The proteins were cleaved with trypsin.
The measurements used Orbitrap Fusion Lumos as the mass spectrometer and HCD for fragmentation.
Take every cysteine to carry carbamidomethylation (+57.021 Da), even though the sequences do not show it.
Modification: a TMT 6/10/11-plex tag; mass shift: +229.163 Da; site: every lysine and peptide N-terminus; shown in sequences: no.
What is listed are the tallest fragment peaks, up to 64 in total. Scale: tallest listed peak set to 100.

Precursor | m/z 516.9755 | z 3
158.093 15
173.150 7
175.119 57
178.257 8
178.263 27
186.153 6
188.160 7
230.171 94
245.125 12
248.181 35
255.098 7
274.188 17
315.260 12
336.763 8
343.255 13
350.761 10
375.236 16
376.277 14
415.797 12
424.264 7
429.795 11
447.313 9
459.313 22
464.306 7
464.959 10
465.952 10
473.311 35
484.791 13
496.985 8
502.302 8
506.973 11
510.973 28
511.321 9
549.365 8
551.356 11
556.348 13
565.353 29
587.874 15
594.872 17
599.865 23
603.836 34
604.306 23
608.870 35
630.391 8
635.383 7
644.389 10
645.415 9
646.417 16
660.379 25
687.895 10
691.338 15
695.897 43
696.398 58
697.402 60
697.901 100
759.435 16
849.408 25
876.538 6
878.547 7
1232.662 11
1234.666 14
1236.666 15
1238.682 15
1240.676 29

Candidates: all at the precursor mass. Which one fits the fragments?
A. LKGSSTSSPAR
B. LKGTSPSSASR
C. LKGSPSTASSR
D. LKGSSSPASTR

Select B (LKGTSPSSASR).

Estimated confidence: 99%
Identified fragments:
158.093 → y1-17
175.119 → y1
230.171 → cleaved tag
245.125 → y2-17
315.260 → a1
343.255 → b1
350.761 → b2^2
429.795 → b4^2
464.306 → b5-18^2
473.311 → b5^2
510.973 → precursor-18^3
556.348 → b7-18^2
565.353 → b7^2
599.865 → b8-18^2
603.836 → y10^2
604.306 → y6
608.870 → b8^2
635.383 → b9-18^2
644.389 → b9^2
691.338 → y7
849.408 → y9